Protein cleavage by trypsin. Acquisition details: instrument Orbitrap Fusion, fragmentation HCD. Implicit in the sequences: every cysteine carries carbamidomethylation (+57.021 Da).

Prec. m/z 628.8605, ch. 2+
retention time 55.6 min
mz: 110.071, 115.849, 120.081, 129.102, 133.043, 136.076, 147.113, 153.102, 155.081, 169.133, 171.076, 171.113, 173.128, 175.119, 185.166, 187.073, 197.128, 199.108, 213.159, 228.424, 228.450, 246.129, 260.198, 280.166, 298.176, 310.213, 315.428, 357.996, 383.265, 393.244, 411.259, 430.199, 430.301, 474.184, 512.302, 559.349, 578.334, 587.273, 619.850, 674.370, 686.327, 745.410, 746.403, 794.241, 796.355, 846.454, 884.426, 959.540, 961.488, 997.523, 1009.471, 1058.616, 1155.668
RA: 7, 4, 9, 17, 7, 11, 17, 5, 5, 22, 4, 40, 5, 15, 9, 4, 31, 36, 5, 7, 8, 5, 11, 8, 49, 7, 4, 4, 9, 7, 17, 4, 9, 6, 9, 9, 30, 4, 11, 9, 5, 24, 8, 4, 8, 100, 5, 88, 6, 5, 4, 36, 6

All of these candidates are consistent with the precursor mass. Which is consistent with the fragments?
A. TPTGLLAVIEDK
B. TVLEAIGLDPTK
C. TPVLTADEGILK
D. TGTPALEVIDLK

Choice C (TPVLTADEGILK).

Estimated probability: 99%
Explained peaks:
y1 147.113
y2 260.198
y4 430.301
y5 559.349
y6 674.370
y7 745.410
y8 846.454
y9 959.540
y10 1058.616
y11 1155.668
y11++ 578.334
b2 199.108
b3 298.176
b4 411.259
b5 512.302
b9 884.426
b10 997.523
y1-H2O 129.102
b3-H2O 280.166
b4-H2O 393.244
a2 171.113
a4 383.265
prec-H2O++ 619.850
PV-CO internal 169.133
VL-CO internal 185.166
AD internal 187.073
PV internal 197.128
VL internal 213.159
PVL internal 310.213